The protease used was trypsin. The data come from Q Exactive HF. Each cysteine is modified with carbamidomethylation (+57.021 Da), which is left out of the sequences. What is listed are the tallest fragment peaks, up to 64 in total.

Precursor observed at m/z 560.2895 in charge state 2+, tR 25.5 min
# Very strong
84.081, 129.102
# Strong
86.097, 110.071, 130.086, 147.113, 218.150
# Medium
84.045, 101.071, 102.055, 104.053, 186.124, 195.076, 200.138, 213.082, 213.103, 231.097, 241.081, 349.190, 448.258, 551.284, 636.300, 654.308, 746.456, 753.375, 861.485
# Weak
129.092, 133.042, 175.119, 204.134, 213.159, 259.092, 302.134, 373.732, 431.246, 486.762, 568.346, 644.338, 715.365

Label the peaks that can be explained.
84.045: imm(E-H2O)
84.081: imm(K-NH3)
86.097: imm(L/I)
102.055: a1
104.053: imm(M)
129.102: y1-H2O
130.086: y1-NH3
147.113: y1
186.124: int GK
200.138: y2-H2O
213.159: int LV
218.150: y2
231.097: a2
241.081: b2-H2O
259.092: b2
349.190: y3
373.732: y7++
431.246: y8++
448.258: y4
486.762: y9-H2O++
551.284: prec-H2O++
654.308: b6-H2O
746.456: y7
753.375: b7-H2O
861.485: y8

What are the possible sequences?
EEDGKLVMAK, 99%

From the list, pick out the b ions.
b2.

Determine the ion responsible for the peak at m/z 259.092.
That peak, m/z 259.092, is b2: the first 2 residues (EE), charge 1+.

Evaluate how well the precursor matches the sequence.
Compared with the calculated m/z (560.2894), the error amounts to +0.3 ppm.

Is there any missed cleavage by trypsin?
Yes, 1: after K5.